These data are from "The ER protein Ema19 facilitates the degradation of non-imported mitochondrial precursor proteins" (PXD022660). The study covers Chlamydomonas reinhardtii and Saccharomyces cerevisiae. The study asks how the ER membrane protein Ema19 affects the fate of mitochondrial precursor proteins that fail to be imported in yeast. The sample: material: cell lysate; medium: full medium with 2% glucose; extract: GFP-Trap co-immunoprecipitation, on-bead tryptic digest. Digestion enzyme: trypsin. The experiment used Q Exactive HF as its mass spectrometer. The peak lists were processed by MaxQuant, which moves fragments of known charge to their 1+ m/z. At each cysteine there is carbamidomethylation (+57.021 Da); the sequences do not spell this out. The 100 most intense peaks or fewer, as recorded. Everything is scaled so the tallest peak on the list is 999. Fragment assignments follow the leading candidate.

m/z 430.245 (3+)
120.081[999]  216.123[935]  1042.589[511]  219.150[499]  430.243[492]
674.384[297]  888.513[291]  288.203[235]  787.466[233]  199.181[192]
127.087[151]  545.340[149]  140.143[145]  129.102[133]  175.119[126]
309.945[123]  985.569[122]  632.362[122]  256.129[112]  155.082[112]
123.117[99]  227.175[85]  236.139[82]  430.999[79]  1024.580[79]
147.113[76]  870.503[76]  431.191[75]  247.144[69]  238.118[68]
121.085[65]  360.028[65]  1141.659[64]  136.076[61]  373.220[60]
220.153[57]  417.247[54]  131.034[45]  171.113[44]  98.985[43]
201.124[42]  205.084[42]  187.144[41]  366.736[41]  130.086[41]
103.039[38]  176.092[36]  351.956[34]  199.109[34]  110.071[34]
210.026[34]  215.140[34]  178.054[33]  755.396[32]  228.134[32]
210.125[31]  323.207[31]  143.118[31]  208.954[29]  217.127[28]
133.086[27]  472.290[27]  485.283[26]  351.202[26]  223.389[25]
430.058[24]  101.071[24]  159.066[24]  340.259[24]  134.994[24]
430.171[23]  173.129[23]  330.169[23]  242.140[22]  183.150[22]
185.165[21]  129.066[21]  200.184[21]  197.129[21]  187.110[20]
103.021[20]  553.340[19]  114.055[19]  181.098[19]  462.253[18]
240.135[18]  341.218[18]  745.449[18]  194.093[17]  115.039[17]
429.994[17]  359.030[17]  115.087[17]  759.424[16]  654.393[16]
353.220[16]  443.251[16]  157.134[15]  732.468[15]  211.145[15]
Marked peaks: 175.119 is y1 +R, 288.203 is y2 +I, 417.247 is y3 +E, 545.340 is y4 +K, 674.384 is y5 +E, 787.466 is y6 +L, 888.513 is y7 +T, 985.569 is y8 +P, 1042.589 is y9 +G, 1141.659 is y10 +V, 247.144 is b2 +FV, 870.503 is y7-H2O, 1024.580 is y9-H2O, 219.150 is a2, 127.087 is internal-GP-CO, 155.082 is internal-GP, 171.113 is internal-PT-CO, 181.098 is internal-PT-H2O, 187.144 is internal-TL-CO, 197.129 is internal-TL-H2O, 199.109 is internal-PT, 215.140 is internal-TL, 238.118 is internal-GPT-H2O, 256.129 is internal-GPT, 120.081 is imm. F, 121.085 is imm. F 13C, 220.153 is a2 13C
Leading candidate: FVGPTLEKEIR (99%)
PTMs: none
Monoisotopic mass: 1287.7187 Da
Share of listed intensity explained: 52%
Cleavages seen: 10 of 10
Measured neutral mass: 1287.713 Da